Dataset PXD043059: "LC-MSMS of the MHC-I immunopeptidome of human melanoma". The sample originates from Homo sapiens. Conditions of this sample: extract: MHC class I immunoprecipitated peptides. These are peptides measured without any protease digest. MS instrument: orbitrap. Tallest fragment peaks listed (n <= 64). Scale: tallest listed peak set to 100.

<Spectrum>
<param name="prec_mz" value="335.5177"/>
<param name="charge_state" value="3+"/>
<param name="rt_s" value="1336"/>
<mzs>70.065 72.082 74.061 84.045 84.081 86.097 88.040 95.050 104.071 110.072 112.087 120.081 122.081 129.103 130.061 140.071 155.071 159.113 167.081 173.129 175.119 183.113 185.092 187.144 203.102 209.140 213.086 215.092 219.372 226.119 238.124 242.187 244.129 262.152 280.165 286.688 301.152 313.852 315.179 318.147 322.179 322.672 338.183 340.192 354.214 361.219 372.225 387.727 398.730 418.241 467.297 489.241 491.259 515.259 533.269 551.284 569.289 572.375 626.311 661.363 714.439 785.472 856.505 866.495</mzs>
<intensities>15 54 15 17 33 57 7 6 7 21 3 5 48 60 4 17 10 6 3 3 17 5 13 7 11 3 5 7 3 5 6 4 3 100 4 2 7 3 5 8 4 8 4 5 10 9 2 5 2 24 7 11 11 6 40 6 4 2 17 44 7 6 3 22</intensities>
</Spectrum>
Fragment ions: 175.12 -> y1 | 262.15 -> y2 | 361.22 -> y3 | 418.24 -> y4 | 533.27 -> y5 | 661.36 -> y6 | 387.73 -> y7^2 | 515.26 -> y5-18 | 322.18 -> y6-18^2 | 213.09 -> b2-18 | 569.29 -> b5-18 | 626.31 -> b6-18 | 203.10 -> a2 | 242.19 -> internal-IK | 244.13 -> internal-KD | 301.15 -> internal-KDG | 72.08 -> imm. V | 74.06 -> imm. T | 84.05 -> imm. E-18 | 84.08 -> imm. K-17 | 86.10 -> imm. L/I | 88.04 -> imm. D | 112.09 -> imm. R-17
Best hit: ETIKDGVSR
Reliability: near certain
Monoisotopic mass: 1003.5298 Da; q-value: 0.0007; Protein match: Inositol polyphosphate multikinase (IPMK, Q8NFU5); Taxon: Homo sapiens; Measured neutral mass: 1003.531 Da